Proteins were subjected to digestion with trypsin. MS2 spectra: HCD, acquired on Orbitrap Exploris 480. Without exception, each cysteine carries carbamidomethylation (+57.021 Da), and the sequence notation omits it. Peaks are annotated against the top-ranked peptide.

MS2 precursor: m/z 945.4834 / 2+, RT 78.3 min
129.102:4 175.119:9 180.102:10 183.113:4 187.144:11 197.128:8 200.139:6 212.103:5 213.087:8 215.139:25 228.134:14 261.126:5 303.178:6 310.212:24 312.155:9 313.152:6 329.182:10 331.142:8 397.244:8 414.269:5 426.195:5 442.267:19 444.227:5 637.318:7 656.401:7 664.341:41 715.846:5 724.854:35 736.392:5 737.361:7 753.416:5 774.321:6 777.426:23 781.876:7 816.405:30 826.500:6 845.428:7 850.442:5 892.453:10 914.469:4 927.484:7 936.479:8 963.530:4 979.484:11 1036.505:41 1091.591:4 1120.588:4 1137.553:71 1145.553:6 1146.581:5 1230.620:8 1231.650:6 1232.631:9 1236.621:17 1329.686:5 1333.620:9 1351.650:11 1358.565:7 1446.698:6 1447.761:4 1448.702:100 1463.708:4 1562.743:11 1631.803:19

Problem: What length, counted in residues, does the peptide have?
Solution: Its length is 17 residues.

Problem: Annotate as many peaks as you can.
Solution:
mz,ion
175.119,y1
187.144,a2
197.128,b2-18
200.139,int LN-28
212.103,int NP
213.087,int PD
215.139,b2
228.134,int LN
303.178,y2
310.212,b3-18
312.155,int PDV
329.182,int TLN
414.269,a4
442.267,b4
637.318,b6-17
664.341,y5
715.846,y13-18^2+
724.854,y13^2+
736.392,b7-17
753.416,b7
777.426,y6
781.876,y14^2+
892.453,y7
936.479,p-18^2+
979.484,y8
1036.505,y9
1137.553,y10
1236.621,y11
1351.650,y12
1448.702,y13
1562.743,y14

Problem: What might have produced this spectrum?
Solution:
1) LTLNPDVTGSDLPTYQR, probability 99%
Probably mixed in: LM[Oxidation]PADEQQLLFENTAR (2+), giving b2 261.126, y6 737.361, y7 850.442, y8 963.530, y9 1091.591, y12 1463.708, y14 1631.803